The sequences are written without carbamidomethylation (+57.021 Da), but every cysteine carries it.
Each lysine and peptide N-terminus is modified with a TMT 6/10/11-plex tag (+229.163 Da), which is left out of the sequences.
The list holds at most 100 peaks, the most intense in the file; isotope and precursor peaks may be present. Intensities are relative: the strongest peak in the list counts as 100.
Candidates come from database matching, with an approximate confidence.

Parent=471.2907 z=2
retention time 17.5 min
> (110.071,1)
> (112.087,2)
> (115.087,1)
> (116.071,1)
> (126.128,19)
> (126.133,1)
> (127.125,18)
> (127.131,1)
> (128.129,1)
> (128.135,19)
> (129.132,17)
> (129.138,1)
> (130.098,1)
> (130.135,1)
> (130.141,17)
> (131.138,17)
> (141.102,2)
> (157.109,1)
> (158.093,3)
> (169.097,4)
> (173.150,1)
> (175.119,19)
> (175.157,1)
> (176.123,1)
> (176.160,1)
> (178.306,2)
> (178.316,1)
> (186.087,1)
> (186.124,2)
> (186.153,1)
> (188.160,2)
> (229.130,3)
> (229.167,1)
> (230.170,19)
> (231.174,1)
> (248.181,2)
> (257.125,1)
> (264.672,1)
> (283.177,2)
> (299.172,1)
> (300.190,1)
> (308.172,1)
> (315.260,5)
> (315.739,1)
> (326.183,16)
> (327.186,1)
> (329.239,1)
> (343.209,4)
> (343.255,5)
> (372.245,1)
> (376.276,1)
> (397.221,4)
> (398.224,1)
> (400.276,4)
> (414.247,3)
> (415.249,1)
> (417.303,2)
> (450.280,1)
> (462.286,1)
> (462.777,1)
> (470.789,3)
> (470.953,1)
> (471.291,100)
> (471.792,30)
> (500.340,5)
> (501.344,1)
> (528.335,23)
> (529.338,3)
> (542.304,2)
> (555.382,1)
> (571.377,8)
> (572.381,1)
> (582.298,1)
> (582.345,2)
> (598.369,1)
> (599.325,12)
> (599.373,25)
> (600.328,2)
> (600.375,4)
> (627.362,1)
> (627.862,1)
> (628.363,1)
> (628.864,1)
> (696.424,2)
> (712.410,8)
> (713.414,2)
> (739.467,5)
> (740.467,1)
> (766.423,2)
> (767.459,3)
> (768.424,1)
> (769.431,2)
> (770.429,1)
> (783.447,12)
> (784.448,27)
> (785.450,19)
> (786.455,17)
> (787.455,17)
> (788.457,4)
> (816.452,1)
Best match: LGQAPAR
Match confidence: almost certain
PTMs: only the fixed ones; Elemental formula: C38[13C]4H73N12[15N]O11; Theoretical neutral mass: 940.5657 Da; Error: +1.2 ppm; Matched intensity: 75%; Bond coverage: 6 of 6; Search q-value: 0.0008; Measured neutral mass: 940.567 Da; Termini: one end was not made by the enzyme; Order not fixed by the main ion series: none
Annotation: [(471.291, "p²⁺"), (471.792, "p²⁺ M+1"), (599.373, "b4"), (528.335, "b3"), (175.119, "y1"), (126.128, "reporter"), (128.135, "reporter"), (230.170, "cleaved tag"), (127.125, "reporter"), (131.138, "reporter"), (129.132, "reporter"), (130.141, "reporter"), (326.183, "y3-NH3"), (599.325, "y6"), (571.377, "a4"), (315.260, "a1"), (343.255, "b1"), (500.340, "a3"), (739.467, "a6"), (600.375, "b4 M+1"), (400.276, "b2"), (169.097, "internal AP"), (343.209, "y3"), (397.221, "y4-NH3"), (767.459, "b6"), (158.093, "y1-NH3"), (229.130, "y2-NH3"), (414.247, "y4"), (529.338, "b3 M+1"), (141.102, "internal AP-CO"), (696.424, "b5"), (582.345, "b4-NH3"), (112.087, "imm(R-NH3)"), (600.328, "y6 M+1"), (542.304, "y5"), (327.186, "y3-NH3 M+1"), (130.135, "reporter"), (572.381, "a4 M+1"), (129.138, "reporter"), (128.129, "reporter"), (127.131, "reporter"), (740.467, "a6 M+1"), (582.298, "y6-NH3"), (157.109, "y1-H2O"), (462.286, "p-H2O²⁺"), (186.087, "internal GQ"), (462.777, "p-NH3²⁺"), (231.174, "cleaved tag M+1"), (176.123, "y1 M+1"), (257.125, "internal GQA"), (398.224, "y4-NH3 M+1"), (501.344, "a3 M+1"), (415.249, "y4 M+1"), (126.133, "reporter")]

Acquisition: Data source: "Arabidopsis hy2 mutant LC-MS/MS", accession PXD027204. Source organism: Arabidopsis thaliana. Experimental condition: strain: Col-4; material: seedlings; genotype: wild type; medium: half-strength Murashige and Skoog, 1% sucrose, agar; fraction: 5. Digestion: trypsin. Acquisition details: instrument Orbitrap Fusion Lumos, fragmentation HCD.